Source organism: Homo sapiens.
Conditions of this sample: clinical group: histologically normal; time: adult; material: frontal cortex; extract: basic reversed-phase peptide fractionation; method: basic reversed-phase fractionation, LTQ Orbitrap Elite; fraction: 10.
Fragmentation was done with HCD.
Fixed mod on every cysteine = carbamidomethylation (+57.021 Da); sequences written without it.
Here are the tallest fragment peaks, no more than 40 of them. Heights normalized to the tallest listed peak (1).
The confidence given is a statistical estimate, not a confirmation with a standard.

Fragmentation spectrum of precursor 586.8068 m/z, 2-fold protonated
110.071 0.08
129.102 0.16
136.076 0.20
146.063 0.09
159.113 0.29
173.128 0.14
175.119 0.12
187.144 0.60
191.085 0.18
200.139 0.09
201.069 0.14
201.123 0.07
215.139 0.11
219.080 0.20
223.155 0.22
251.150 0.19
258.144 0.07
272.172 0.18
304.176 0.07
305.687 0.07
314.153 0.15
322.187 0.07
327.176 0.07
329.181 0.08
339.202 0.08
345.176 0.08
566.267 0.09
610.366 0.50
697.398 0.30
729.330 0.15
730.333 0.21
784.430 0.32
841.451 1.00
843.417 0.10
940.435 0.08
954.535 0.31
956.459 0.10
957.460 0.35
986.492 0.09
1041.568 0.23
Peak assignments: {"y1": 175.119, "y2": 272.172, "y5": 610.366, "y5 2+": 305.687, "y6": 697.398, "y7": 784.430, "y8": 841.451, "y9": 954.535, "y10": 1041.568, "b2": 219.080, "b2-H2O": 201.069, "b3-H2O": 314.153, "a2": 191.085, "internal SL-CO": 173.128, "internal SL": 201.123, "internal SLG": 258.144, "internal PIQ": 339.202, "internal SLGS": 345.176}
Suggested sequence: MSLGSSPIQPR (confident, 99%)
Precursor error: -2.5 ppm
Cleavages seen: 8 of 10
From protein: Contactin-associated protein 1 (CNTNAP1, P78357)
Neutral mass: 1171.599 Da